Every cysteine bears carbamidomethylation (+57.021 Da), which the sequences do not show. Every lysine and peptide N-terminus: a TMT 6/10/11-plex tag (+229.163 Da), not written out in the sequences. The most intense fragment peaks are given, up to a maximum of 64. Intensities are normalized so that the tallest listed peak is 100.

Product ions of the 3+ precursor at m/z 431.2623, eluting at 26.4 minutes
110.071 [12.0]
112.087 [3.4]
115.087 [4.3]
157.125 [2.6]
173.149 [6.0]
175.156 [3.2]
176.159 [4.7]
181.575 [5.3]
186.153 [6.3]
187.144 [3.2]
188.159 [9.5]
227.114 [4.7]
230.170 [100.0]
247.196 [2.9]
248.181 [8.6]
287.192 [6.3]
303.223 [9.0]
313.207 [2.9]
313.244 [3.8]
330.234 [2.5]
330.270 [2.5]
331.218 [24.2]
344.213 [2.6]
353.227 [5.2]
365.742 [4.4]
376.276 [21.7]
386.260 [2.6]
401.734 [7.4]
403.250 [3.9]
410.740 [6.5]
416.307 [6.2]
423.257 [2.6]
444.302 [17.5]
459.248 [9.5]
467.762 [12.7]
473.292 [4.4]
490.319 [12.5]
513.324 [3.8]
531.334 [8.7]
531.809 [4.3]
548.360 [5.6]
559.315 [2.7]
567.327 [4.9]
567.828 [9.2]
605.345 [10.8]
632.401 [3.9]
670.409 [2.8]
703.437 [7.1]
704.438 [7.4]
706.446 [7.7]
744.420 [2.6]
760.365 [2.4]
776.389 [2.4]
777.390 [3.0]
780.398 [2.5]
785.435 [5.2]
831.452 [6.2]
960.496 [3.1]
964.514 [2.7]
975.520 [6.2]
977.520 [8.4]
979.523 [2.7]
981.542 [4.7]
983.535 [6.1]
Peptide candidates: {"TISRDNK": "99%"}
Mods: only the fixed ones | Elemental formula: C49[13C]8H100N14[15N]2O17 | Monoisotopic mass: 1290.7661 Da | Precursor error: -0.8 ppm | Share of listed intensity explained: 51% | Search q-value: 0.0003 | Source protein: Synaptojanin-1 (Synj1, Q8CHC4) | Taxon: Mus musculus | Residues the ladder does not order: none
Labelled peaks:
112.087 → imm R-17
230.170 → tag ion
303.223 → a1
331.218 → b1
376.276 → y1
401.734 → b5^2
416.307 → a2
444.302 → b2
473.292 → y2-17
490.319 → y2
513.324 → b3-18
531.334 → b3
605.345 → y3
670.409 → b4-17
744.420 → y4-17
785.435 → b5-17
831.452 → y5-17

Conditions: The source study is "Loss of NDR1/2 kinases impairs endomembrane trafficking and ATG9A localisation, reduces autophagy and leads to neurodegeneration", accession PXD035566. This one is from Mus musculus. Sample details: strain: C57BL/6J background; material: hippocampus; time: postnatal day 20; extract: total proteome (phospho-enrichment flow-through), high-pH reversed-phase fraction; tmt mix: 5 control and 5 Ndr1/2 double knockout hippocampi; fraction: high-pH fraction 4. Proteolytic enzyme: trypsin. Instrument: Orbitrap Eclipse; fragmentation: HCD.